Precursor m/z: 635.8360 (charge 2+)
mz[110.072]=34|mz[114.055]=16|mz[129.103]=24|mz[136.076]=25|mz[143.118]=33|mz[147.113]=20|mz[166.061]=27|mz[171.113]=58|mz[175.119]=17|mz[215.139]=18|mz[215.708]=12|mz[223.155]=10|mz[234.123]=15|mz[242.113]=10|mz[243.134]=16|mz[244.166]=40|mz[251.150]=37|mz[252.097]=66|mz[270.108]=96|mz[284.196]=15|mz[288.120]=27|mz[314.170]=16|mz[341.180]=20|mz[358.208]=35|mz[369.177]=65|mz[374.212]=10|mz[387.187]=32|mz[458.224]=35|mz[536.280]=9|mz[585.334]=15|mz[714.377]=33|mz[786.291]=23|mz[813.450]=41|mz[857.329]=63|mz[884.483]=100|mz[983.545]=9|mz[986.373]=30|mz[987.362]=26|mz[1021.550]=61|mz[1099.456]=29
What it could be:
1. (ac)-ASSVAVENLNPK 99%
Mods: acetylation on the N-terminus
Matched intensity: 55%
Bonds covered: 9 of 11
Species: Brachypodium distachyon
Peak assignments:
147.113 y1
244.166 y2
358.208 y3
585.334 y5
714.377 y6
813.450 y7
884.483 y8
983.545 y9
114.055 b1
288.120 b3
387.187 b4
458.224 b5
129.103 y1-H2O
341.180 y3-NH3
270.108 b3-H2O
369.177 b4-H2O
143.118 internal VA-CO
171.113 internal VA

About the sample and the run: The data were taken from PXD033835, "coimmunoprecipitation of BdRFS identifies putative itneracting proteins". organism=Brachypodium distachyon. The sample: material: leaf; health: healthy; extract: co-immunoprecipitation eluate, in-gel trypsin digest. The proteins were cleaved with trypsin. The experiment used Q Exactive HF as its mass spectrometer. The peak lists were processed by MaxQuant, which moves fragments of known charge to their 1+ m/z.